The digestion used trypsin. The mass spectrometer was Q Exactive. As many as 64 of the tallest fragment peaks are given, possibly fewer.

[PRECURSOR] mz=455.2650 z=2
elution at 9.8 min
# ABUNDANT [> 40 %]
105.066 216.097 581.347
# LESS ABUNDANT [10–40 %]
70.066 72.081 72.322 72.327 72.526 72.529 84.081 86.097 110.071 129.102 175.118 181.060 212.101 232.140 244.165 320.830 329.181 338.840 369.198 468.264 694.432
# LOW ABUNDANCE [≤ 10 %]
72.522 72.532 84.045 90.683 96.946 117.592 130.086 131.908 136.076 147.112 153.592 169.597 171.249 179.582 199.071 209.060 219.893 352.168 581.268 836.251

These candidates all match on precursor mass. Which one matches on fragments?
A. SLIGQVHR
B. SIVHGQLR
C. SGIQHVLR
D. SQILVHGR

Result: D, SQILVHGR.

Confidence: 99%
Peak assignments: b(2) 216.097; y(5) 581.347; y(6) 694.432; Imm-L/I 86.097; y(4) 468.264; y(3) 369.198; y(1) 175.118; Imm-V 72.081; b(3) 329.181; y(2) 232.140; Imm-H 110.071; b(2)-NH3 199.071; y(3)-NH3 352.168; Imm-Q-NH3 84.045